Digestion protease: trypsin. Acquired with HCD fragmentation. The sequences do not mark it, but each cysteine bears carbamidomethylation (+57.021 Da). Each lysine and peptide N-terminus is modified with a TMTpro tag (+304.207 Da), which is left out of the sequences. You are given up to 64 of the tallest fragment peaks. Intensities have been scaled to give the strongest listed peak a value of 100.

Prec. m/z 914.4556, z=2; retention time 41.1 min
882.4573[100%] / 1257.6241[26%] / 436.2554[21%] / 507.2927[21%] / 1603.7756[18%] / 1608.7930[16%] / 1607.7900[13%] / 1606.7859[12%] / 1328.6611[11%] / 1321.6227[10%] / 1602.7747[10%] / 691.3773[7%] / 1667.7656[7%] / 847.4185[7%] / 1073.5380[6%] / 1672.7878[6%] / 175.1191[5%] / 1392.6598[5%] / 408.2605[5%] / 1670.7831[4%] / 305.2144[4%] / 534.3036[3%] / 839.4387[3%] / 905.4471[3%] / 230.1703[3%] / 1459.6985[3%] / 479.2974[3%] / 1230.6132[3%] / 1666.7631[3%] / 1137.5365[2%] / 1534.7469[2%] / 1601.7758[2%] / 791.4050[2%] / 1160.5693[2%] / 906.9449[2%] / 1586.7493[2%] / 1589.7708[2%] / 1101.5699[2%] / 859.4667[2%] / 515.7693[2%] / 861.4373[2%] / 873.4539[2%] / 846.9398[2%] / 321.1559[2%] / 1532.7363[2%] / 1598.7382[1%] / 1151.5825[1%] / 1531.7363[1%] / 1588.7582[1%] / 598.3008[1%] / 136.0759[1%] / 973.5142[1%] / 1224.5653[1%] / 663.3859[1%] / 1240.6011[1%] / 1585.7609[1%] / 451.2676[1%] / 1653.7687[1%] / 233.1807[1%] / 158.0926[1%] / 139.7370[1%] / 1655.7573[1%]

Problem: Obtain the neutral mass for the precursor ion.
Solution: Neutral mass = 2 × (m/z − 1.00728) = 1826.897 Da.

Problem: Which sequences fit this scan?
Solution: MAPSPANGAEM[+15.9949]LYR [99%]

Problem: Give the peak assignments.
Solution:
136.0759  imm. Y
158.0926  y1-NH3
175.1191  y1
305.2144  tag ion
321.1559  y2-NH3
408.2605  a1
436.2554  b1
451.2676  y3
479.2974  a2
507.2927  b2
534.3036  y4-CH4SO
598.3008  y4
663.3859  a4
691.3773  b4
791.4050  y7-CH4SO
859.4667  b6
882.4573  p-CH4SO^2
905.4471  p-H2O^2
973.5142  b7
1073.5380  y10-CH4SO
1101.5699  b9
1137.5365  y10
1160.5693  y11-CH4SO
1224.5653  y11
1230.6132  b10
1257.6241  y12-CH4SO
1321.6227  y12
1328.6611  y13-CH4SO
1392.6598  y13

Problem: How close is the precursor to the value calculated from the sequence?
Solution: The m/z should be 914.4563 in theory, so the error is -0.7 ppm.

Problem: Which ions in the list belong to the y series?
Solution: y1, y3, y4, y10, y11, y12 and y13.

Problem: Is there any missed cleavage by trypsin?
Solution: No missed cleavages.